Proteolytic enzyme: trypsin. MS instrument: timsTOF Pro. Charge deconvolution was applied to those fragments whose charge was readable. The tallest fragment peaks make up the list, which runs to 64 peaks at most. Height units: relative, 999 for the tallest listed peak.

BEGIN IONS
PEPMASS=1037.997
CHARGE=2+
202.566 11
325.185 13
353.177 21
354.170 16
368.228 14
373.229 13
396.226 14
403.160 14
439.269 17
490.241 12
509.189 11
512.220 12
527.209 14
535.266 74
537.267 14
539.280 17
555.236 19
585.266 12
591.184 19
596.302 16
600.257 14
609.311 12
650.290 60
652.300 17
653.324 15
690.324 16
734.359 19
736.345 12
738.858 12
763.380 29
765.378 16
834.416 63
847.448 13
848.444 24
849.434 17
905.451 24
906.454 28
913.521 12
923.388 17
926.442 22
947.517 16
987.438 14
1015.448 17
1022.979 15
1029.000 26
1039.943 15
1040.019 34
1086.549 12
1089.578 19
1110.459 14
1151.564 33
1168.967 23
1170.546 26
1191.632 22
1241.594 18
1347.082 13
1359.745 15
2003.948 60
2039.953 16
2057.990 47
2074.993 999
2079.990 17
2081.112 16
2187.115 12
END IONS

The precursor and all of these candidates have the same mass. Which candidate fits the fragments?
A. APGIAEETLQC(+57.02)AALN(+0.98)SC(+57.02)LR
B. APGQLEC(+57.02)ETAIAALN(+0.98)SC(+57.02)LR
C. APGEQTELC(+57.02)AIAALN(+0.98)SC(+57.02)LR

Option B. Matched b and y ions stand at 9 for A, 11 for B and 9 for C.

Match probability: 0.99
Fragment ions: parent (2074.99); y4 (535.27); y7 (834.42); y18 (2003.95); y5 (650.29); y6 (763.38); parent-H2O++ (1029.00); b11 (1170.55); y8 (905.45); y10 (1089.58); b12 (1241.59); b4 (354.17); b6 (596.30)